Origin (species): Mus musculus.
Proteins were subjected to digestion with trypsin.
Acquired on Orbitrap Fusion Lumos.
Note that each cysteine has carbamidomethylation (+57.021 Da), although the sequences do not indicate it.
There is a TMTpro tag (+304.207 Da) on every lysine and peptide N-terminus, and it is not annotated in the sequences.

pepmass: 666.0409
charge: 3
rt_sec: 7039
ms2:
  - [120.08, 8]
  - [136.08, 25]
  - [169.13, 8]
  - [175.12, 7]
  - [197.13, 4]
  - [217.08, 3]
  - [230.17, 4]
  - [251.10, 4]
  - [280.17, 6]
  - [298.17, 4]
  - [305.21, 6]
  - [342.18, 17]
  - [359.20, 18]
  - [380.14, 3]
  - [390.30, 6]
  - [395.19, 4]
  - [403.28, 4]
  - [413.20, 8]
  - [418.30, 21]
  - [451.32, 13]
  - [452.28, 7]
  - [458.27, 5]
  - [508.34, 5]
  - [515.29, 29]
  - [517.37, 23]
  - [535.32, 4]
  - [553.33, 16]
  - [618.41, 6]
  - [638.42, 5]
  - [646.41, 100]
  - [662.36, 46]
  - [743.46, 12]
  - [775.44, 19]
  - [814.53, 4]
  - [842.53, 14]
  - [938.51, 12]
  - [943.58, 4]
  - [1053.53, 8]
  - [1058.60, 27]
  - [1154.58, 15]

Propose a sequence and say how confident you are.
LVEPVTDYLFGVPSR 99%

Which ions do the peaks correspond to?
120.08 = immonium F, 136.08 = immonium Y, 169.13 = internal-PV-CO, 175.12 = y1, 197.13 = internal-PV, 217.08 = internal-TD, 305.21 = intact tag, 342.18 = y3-NH3, 359.20 = y3, 380.14 = internal-TDY, 390.30 = a1, 413.20 = internal-PVTD, 418.30 = b1, 458.27 = y4, 515.29 = y5, 517.37 = b2, 618.41 = a3, 646.41 = b3, 662.36 = y6, 743.46 = b4, 775.44 = y7, 814.53 = a5, 842.53 = b5, 938.51 = y8, 943.58 = b6, 1053.53 = y9, 1058.60 = b7, 1154.58 = y10

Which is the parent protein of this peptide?
Platelet-derived growth factor receptor beta (Pdgfrb, P05622), residues 256 to 270.

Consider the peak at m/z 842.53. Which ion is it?
The peak at m/z 842.53 is b5: the first 5 residues (LVEPV), charge 1+.

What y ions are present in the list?
y1, y3, y4, y5, y6, y7, y8, y9 and y10.